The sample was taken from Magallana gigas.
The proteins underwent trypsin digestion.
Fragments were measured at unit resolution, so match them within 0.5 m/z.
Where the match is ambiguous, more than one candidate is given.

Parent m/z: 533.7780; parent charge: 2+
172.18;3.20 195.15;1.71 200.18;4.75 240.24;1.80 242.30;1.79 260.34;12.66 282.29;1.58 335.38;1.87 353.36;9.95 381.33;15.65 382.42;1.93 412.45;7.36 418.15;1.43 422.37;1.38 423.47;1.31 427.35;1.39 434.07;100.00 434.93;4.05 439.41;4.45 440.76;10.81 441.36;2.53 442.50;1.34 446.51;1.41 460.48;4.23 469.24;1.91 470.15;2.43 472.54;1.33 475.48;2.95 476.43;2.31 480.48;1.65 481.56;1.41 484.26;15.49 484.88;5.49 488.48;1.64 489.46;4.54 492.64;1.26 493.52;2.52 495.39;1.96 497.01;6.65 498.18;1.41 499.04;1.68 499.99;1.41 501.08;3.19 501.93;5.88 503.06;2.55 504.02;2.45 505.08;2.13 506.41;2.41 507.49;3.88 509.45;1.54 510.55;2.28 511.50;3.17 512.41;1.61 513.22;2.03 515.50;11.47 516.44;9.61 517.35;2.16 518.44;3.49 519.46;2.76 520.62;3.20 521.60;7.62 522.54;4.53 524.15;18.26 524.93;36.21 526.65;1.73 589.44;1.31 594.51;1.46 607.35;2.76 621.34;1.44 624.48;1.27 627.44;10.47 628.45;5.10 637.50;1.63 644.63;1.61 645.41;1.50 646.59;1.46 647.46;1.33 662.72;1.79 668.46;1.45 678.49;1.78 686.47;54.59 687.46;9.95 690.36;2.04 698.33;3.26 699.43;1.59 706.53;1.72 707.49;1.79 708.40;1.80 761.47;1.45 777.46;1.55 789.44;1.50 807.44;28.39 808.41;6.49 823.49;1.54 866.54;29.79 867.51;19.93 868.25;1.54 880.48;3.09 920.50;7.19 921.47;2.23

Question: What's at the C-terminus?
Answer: Lysine (K).

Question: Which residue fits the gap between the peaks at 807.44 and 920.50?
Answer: The match is leucine or isoleucine (L/I): gap 113.06, residue mass 113.08.

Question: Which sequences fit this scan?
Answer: VSGHPEAEIK
Confidence: very strong, 99%

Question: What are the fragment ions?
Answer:
- 260.34: y2
- 353.36: a4
- 381.33: b4
- 382.42: b4 isotope
- 440.76: y8++
- 484.26: y9++
- 524.93: p-H2O++
- 607.35: b6
- 686.47: y6
- 687.46: y6 isotope
- 807.44: b8
- 808.41: b8 isotope
- 880.48: y8
- 920.50: b9
- 921.47: b9 isotope

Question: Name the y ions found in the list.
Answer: y2, y6, y8 and y9.